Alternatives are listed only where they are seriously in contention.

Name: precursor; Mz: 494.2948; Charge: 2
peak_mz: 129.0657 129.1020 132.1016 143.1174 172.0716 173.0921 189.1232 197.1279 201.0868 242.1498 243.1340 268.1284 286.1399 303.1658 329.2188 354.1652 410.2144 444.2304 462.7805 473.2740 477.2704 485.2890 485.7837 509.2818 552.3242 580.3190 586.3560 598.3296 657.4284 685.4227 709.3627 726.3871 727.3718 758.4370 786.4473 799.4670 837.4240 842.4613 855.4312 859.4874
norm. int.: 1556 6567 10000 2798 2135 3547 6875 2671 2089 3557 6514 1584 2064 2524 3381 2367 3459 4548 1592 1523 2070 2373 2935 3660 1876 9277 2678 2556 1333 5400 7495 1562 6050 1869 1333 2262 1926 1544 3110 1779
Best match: KTKDIVNGL
Confidence in the match: 0.99
Modified residues: none
Molecular formula: C43H78N12O14
Monoisotopic mass: 986.5760 Da
Error: -1.0 ppm
Protein match: F-actin-capping protein subunit beta (CAPZB, P47756)
Species: Homo sapiens
Precursor neutral mass: 986.575 Da
Residues the ladder does not order: K3-D4
Fragment matches:
y1: 132.10
y2: 189.12
y3: 303.17
y7: 758.44
y8: 859.49
b4: 473.27
b5: 586.36
b6: 685.42
b7: 799.47
y3-NH3: 286.14
y8-NH3: 842.46
a6: 657.43
precursor-H2O++: 485.29
precursor-NH3++: 485.78

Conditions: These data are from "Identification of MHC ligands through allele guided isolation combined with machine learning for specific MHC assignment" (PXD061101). Sample from Homo sapiens. Experimental condition: strain: LP-1; material: cell line MHC class I immunopeptides; extract: 35% acetonitrile C18 elution. Peptides analyzed as is, no protease digest. MS instrument: Q Exactive | fragmentation: HCD.